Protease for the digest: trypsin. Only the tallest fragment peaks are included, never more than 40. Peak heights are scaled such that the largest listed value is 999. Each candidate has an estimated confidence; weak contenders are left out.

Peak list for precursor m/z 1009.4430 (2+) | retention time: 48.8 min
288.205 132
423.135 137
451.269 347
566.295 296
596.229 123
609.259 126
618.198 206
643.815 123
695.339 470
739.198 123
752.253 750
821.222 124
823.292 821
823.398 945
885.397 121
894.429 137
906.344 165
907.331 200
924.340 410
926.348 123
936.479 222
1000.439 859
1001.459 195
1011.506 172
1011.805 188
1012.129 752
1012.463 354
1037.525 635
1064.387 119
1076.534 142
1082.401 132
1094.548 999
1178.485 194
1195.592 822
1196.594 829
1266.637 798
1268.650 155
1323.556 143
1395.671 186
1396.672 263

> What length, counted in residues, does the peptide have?
It has 17 residues.

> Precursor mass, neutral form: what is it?
Computed: 2016.871 Da. Method: (m/z − 1.00728) × 2.

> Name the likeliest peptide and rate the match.
AC[Carbamidomethyl]FDEEATGTIQEDYLR
Confidence: 99%

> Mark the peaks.
y2 = 288.205 | int C[Carbamidomethyl]FD = 423.135 | y3 = 451.269 | y4 = 566.295 | y5 = 695.339 | b6 = 752.253 | b7 = 823.292 | y6 = 823.398 | y15-NH3^2 = 885.397 | b8-H2O = 906.344 | b8 = 924.340 | y7 = 936.479 | precursor-H2O^2 = 1000.439 | y8 = 1037.525 | b10-H2O = 1064.387 | y9-H2O = 1076.534 | b10 = 1082.401 | y9 = 1094.548 | y10 = 1195.592 | y10 iso1 = 1196.594 | y11 = 1266.637 | b12 = 1323.556 | y12 = 1395.671 | y12 iso1 = 1396.672

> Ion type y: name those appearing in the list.
y2, y3, y4, y5, y6, y7, y8, y9, y10, y11 and y12.